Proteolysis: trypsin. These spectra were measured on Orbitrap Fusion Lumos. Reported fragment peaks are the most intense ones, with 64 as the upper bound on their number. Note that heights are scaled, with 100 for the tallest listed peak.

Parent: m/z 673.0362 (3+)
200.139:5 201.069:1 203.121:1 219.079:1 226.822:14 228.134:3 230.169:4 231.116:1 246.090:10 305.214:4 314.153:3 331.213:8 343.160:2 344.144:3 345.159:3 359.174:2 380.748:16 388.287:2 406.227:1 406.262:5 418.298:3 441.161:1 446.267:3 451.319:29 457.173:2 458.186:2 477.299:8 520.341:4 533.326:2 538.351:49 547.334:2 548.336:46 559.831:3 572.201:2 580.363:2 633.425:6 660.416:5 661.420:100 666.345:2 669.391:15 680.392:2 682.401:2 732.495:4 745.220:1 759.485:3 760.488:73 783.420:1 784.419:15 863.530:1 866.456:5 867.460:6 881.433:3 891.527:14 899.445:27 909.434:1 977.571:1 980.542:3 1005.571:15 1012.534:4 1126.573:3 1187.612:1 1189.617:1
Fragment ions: y1 = 451.319, y2 = 538.351, y3 = 669.391, y4 = 784.419, y5 = 899.445, y6 = 1012.534, y7 = 1126.573, b1 = 406.262, b2 = 477.299, b3 = 548.336, b4 = 661.420, b5 = 760.488, b6 = 891.527, b7 = 1005.571, y5-H2O = 881.433, a3 = 520.341, a4 = 633.425, a5 = 732.495, a6 = 863.530, a7 = 977.571, int NI-CO = 200.139, int MS-H2O = 201.069, int VM-CO = 203.121, int MS = 219.079, int NI = 228.134, int VM = 231.116, int MN = 246.090, int NID = 343.160, int IDD = 344.144, int VMN = 345.159, int MNI = 359.174, int NIDD = 458.186, whole tag = 305.214
Plausible peptides:
  [+304.2071]-TAALVMNIDDMSK[+304.2071] (very high)
Modified residues: a TMTpro tag on the N-terminus and a TMTpro tag on K13; Precursor mass error: -0.6 ppm; Neutral mass: 2016.087 Da